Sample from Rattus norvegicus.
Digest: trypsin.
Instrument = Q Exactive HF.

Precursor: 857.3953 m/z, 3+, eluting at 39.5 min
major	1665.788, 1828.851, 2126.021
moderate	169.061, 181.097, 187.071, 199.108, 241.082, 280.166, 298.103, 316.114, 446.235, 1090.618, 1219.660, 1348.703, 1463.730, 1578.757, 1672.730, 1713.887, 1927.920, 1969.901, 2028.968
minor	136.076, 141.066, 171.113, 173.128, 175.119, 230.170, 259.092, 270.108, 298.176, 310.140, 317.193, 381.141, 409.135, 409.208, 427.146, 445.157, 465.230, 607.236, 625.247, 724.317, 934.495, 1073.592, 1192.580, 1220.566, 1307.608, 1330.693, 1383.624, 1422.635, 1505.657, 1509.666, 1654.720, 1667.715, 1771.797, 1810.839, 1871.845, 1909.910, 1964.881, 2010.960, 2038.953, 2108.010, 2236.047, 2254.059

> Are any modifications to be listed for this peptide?
The answer is yes: a TMTpro tag on K15.

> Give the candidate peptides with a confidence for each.
  EGEEPTVYSDDEEPK[TMTpro]DEAAR (firm, 99%)

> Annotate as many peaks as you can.
1828.851 y_13
2126.021 y_16
1665.788 y_12
1927.920 y_14
1090.618 y_7
2028.968 y_15
1463.730 y_10
1348.703 y_9
446.235 y_4
1578.757 y_11
241.082 int. EE-H2O
298.103 b_3-H2O
316.114 b_3
181.097 int. PT-H2O
1219.660 y_8
280.166 int. PTV-H2O
199.108 int. PT
187.071 b_2
169.061 b_2-H2O
171.113 int. PT-CO
259.092 int. EE
2108.010 y_16-H2O
1810.839 y_13-H2O
298.176 int. PTV
175.119 y_1
317.193 y_3
136.076 Y immonium
1330.693 y_9-H2O
2010.960 y_15-H2O
427.146 b_4-H2O
445.157 b_4
1073.592 y_7-NH3
625.247 b_6-H2O
724.317 b_7-H2O
1909.910 y_14-H2O

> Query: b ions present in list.
b2, b3 and b4.

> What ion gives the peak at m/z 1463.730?
The peak at m/z 1463.730 belongs to y_10, i.e. the last 10 residues (DEEPKDEAAR), charge 1+.

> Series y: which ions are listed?
y1, y3, y4, y7, y8, y9, y10, y11, y12, y13, y14, y15 and y16.